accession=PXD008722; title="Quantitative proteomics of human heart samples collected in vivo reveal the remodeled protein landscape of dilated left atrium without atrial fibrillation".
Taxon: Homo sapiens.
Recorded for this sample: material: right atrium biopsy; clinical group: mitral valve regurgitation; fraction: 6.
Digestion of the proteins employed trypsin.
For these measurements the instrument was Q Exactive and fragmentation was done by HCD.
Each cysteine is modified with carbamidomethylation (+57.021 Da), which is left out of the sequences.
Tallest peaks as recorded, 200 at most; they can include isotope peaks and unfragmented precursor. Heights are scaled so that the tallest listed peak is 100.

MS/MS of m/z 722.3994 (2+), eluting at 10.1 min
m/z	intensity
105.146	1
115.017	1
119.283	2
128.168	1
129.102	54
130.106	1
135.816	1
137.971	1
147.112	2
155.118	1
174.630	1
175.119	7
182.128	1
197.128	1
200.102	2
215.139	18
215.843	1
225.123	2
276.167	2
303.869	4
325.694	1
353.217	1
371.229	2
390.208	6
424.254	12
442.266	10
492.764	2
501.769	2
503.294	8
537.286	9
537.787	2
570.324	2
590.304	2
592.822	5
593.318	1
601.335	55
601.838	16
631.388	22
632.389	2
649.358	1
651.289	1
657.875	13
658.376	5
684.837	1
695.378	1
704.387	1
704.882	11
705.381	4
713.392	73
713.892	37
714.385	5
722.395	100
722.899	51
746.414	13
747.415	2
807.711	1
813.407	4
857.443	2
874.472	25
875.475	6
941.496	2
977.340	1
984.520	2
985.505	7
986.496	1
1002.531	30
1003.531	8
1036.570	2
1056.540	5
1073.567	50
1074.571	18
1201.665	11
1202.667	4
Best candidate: EIKAQQDKLNTR (0.99)
Mods: none
Chemical formula: C60H106N20O21
Calculated mass: 1442.7841 Da
Precursor mass error: +0.1 ppm
Bonds covered: 11 of 11
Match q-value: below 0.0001
Order taken from the database: none
Explained peaks: y1 at 175.119; y2 at 276.167; y3 at 390.208; y4 at 503.294; y5 at 631.388; y6 at 746.414; y7 at 874.472; y8 at 1002.531; y8++ at 501.769; y9 at 1073.567; y9++ at 537.286; y10 at 1201.665; y10++ at 601.335; y11++ at 657.875; b3 at 371.229; b4 at 442.266; b5 at 570.324; b7 at 813.407; b8 at 941.496; y7-NH3 at 857.443; y8-H2O at 984.520; y8-NH3 at 985.505; y8-H2O++ at 492.764; y9-NH3 at 1056.540; y10-NH3++ at 592.822; y11-NH3++ at 649.358; b2-H2O at 225.123; b3-H2O at 353.217; b4-H2O at 424.254; b9-H2O at 1036.570; a2 at 215.139; p-H2O++ at 713.392; p++ at 722.395; int. AQ at 200.102; y9++ isotope at 537.787; y10-NH3++ isotope at 593.318; y10++ isotope at 601.838; y5 isotope at 632.389; y11++ isotope at 658.376; p-H2O++ isotope at 713.892; p++ isotope at 722.899; y6 isotope at 747.415; y7 isotope at 875.475; y8 isotope at 1003.531; y9 isotope at 1074.571; y10 isotope at 1202.667